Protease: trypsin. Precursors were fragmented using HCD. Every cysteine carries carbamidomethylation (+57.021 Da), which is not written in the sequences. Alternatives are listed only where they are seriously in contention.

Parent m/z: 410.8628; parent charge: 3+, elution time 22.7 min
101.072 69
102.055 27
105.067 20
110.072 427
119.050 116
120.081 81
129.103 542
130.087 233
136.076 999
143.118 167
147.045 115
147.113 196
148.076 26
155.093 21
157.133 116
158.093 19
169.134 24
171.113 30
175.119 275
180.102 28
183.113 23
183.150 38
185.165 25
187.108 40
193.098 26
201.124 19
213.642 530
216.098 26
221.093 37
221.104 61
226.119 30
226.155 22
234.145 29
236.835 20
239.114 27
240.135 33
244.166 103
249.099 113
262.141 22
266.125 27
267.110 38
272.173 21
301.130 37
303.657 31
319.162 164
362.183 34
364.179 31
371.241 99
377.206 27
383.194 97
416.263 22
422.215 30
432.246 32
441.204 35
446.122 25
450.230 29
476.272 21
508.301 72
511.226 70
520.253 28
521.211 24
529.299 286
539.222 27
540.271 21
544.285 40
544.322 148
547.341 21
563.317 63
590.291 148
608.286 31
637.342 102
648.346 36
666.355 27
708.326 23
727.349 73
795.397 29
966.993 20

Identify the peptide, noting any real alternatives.
#1 YGSQEHPIGDK | 0.99

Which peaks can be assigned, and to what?
  101.072 immonium Q
  102.055 immonium E
  110.072 immonium H
  129.103 y1-H2O
  130.087 y1-NH3
  136.076 immonium Y
  147.113 y1
  193.098 a2
  221.093 b2
  262.141 y2
  319.162 y3
  383.194 internal PIGD
  432.246 y4
  529.299 y5
  648.346 y6-H2O
  666.355 y6
  795.397 y7